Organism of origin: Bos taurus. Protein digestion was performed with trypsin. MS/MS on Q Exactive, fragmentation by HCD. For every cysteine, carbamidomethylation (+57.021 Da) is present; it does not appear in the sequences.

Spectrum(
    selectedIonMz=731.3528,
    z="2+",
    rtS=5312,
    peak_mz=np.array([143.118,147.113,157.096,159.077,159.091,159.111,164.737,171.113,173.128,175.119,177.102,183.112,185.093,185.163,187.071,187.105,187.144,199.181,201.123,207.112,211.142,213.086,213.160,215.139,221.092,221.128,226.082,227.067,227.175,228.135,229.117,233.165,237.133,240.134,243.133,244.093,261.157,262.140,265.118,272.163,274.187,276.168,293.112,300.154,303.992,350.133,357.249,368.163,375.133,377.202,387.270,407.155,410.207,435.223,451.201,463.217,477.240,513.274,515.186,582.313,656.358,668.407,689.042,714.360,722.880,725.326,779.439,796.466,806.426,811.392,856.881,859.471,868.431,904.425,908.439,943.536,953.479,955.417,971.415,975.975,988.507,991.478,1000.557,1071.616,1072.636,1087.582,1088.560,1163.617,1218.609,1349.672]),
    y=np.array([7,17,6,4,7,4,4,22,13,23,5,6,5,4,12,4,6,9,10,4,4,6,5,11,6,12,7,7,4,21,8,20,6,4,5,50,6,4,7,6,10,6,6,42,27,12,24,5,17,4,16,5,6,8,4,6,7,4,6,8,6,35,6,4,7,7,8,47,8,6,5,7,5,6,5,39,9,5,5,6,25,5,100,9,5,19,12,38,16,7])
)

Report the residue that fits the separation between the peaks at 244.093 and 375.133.
The gap comes to 131.040. The residue that fits is methionine (M), residue mass 131.040.

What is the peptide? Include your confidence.
  DQMVEELMEPLK: 0.99

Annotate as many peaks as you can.
y1 at 147.113, y3 at 357.249, y8 at 988.507, y10 at 1218.609, b2 at 244.093, b3 at 375.133, b2-H2O at 226.082, b2-NH3 at 227.067